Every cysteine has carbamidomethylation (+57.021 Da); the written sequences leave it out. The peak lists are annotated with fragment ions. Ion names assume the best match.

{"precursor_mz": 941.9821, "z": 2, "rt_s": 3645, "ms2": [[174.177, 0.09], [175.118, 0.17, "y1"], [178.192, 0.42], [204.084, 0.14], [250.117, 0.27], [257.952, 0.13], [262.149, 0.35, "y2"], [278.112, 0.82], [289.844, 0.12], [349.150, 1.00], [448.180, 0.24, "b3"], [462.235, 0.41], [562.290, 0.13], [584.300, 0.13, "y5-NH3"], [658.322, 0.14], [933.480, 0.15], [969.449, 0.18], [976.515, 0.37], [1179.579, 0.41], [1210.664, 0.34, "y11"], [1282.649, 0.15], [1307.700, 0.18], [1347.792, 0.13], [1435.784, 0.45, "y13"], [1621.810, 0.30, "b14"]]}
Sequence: MCRPQPALQSLPLESR 90%
Chemical formula: C79H135N25O24S2; Precursor mass error: -3.0 ppm; Explained intensity: 27%; Bond coverage: 4 of 15; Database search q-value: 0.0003; Protein's organism: Homo sapiens

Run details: The sample analysed here came from Homo sapiens. Sample conditions: material: retinal pigment epithelium, organelle-enriched fraction; clinical group: early AMD (Minnesota Grading System stage 2). The digest was prepared with trypsin. Instrument | Orbitrap Fusion Lumos.